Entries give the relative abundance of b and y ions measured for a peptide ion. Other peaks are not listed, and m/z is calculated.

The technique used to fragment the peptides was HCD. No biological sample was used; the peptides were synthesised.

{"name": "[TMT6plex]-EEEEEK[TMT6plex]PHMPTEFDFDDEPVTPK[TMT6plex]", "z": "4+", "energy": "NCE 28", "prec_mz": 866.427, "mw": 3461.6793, "masses": [237.168,287.692,376.276,385.752,473.328,489.589,574.376,599.303,616.824,642.317,673.445,691.340,729.682,733.880,746.341,770.497,778.705,799.400,817.047,855.389,875.383,898.404,930.755,962.972,963.777,997.460,1014.567,1036.506,1094.019,1129.594,1167.554,1225.067,1232.641,1282.581,1347.102,1597.793], "heights": [10,9,15,48,100,2,49,2,10,4,13,4,23,14,2,53,6,24,15,45,3,73,20,6,8,3,3,3,9,1,3,5,2,12,34,1], "ion": ["y_2^2","y_3^2","y_1","y_5^2","y_2","b_8^3","y_3","b_11^3","b_6^2","b_12^3","y_4","b_13^3","b_14^3","b_8^2","b_4","y_5","b_15^3","b_9^2","b_16^3","b_17^3","b_5","b_18^3","b_19^3","b_12^2","b_20^3","b_21^3","y_7","b_13^2","b_14^2","y_8","b_15^2","b_16^2","b_6","b_17^2","b_18^2","b_9"]}

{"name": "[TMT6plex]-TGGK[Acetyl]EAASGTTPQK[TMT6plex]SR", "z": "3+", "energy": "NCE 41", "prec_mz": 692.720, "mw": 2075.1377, "masses": [175.119,262.151,308.187,331.218,372.708,388.239,408.227,422.764,445.261,473.288,487.261,595.838,615.366,631.357,666.875,731.397,744.409,815.446,816.449,844.520,844.960,873.471,886.483,945.568,951.520,973.515,1030.537,1046.616,1103.637,1190.669,1232.632,1261.706,1332.743], "heights": [33,8,26,26,41,9,41,48,10,9,7,20,48,14,32,11,100,55,23,67,8,29,34,12,25,12,14,10,29,33,10,22,13], "ion": ["y_1","y_2","b_4^2","b_1","b_5^2","b_2","b_6^2","y_5^2","b_3","y_6^2","b_8^2","y_9^2","b_4","y_10^2","y_11^2","y_12^2","b_5","b_6","y_13^2","y_5","y_14^2","y_15^2","b_7","y_6","b_15^2","b_8","b_9","y_7","y_8","y_9","b_11","y_10","y_11"]}

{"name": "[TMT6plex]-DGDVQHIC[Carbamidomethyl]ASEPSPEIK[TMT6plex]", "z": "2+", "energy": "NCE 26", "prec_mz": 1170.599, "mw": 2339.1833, "masses": [345.197,376.276,402.219,489.360,517.246,613.295,616.314,618.402,715.455,721.333,744.373,798.916,802.487,813.375,862.946,881.431,899.540,912.480,926.423,982.965,994.516,1028.583,1115.615,1154.546,1186.652,1225.583,1312.615,1346.682,1441.658,1459.766,1538.711,1596.825,1625.743,1724.884,1823.952,1851.838,1964.922,1996.001], "heights": [14,51,2,27,48,1,19,2,50,4,46,5,7,2,2,59,100,6,6,6,49,14,23,15,18,16,10,49,45,20,2,16,8,3,8,6,5,3], "ion": ["b_1","y_1","b_2","y_2","b_3","b_9^2","b_4","y_3","y_4","b_11^2","b_5","y_12^2","y_5","b_13^2","y_13^2","b_6","y_6","y_14^2","b_15^2","b_16^2","b_7","y_7","y_8","b_8","y_9","b_9","b_10","y_10","b_11","y_11","b_12","y_12","b_13","y_13","y_14","b_15","b_16","y_16"]}

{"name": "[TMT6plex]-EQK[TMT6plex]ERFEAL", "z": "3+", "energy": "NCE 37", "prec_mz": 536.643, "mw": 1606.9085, "masses": [132.102,203.139,359.213,422.768,487.290,561.329,565.340,625.359,635.351,703.396,738.914,764.394], "heights": [75,44,38,75,100,19,12,63,38,31,6,6], "ion": ["y_1","y_2","b_1","b_3^2","b_4^2","y_7^2","b_5^2","y_8^2","y_5","b_7^2","b_8^2","y_6"]}

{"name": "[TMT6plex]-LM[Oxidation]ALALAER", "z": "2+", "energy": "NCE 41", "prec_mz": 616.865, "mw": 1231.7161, "masses": [175.119,304.162,343.254,375.199,488.283,490.290,559.320,561.327,672.404,674.411,743.441,745.448,858.532,929.569,1058.612], "heights": [100,7,35,9,9,5,15,16,14,14,37,24,6,2,2], "ion": ["y_1","y_2","b_1","y_3","y_4","b_2","y_5","b_3","y_6","b_4","y_7","b_5","b_6","b_7","b_8"]}

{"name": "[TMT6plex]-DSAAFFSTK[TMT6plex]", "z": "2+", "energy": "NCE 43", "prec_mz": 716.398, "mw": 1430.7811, "masses": [345.197,376.276,432.229,477.323,503.266,564.355,574.303,711.424,721.372,858.492,868.440,929.529,955.472,1000.567,1056.520,1087.599], "heights": [93,59,66,30,84,40,100,25,53,14,17,9,8,3,2,7], "ion": ["b_1","y_1","b_2","y_2","b_3","y_3","b_4","y_4","b_5","y_5","b_6","y_6","b_7","y_7","b_8","y_8"]}

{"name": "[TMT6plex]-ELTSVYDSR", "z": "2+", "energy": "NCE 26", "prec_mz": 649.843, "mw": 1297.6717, "masses": [175.119,262.151,359.213,472.297,540.241,573.345,660.377,726.342,759.445,827.389,940.473,1037.535,1124.567], "heights": [3,100,5,3,1,2,2,2,7,3,4,84,2], "ion": ["y_1","y_2","b_1","b_2","y_4","b_3","b_4","y_6","b_5","y_7","y_8","b_7","b_8"]}

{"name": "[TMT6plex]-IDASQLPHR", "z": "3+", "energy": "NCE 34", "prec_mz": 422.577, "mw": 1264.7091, "masses": [175.119,205.119,312.178,343.254,409.231,458.281,522.315,529.318,616.350,650.373,744.409], "heights": [40,17,14,9,100,39,15,41,28,4,27], "ion": ["y_1","y_3^2","y_2","b_1","y_3","b_2","y_4","b_3","b_4","y_5","b_5"]}

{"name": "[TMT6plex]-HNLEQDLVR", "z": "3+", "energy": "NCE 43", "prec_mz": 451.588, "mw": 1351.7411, "masses": [175.119,184.118,241.140,274.187,297.682,367.229,387.271,481.272,502.298,594.356,630.357,723.399,759.400], "heights": [50,20,50,13,4,100,37,67,17,8,17,2,10], "ion": ["y_1","b_1^2","b_2^2","y_2","b_3^2","b_1","y_3","b_2","y_4","b_3","y_5","b_4","y_6"]}

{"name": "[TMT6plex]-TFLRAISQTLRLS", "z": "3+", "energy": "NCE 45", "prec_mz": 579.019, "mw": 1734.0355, "masses": [106.050,219.134,331.218,374.239,375.235,409.758,466.300,478.286,488.319,509.816,573.845,589.367,591.370,624.369,680.911,717.425,804.457,917.541,988.579], "heights": [10,15,49,52,11,12,13,100,17,26,48,29,50,53,23,35,72,21,36], "ion": ["y_1","y_2","b_1","b_4^2","y_3","b_5^2","b_6^2","b_2","y_4","b_7^2","b_8^2","y_5","b_3","b_9^2","b_10^2","y_6","y_7","y_8","y_9"]}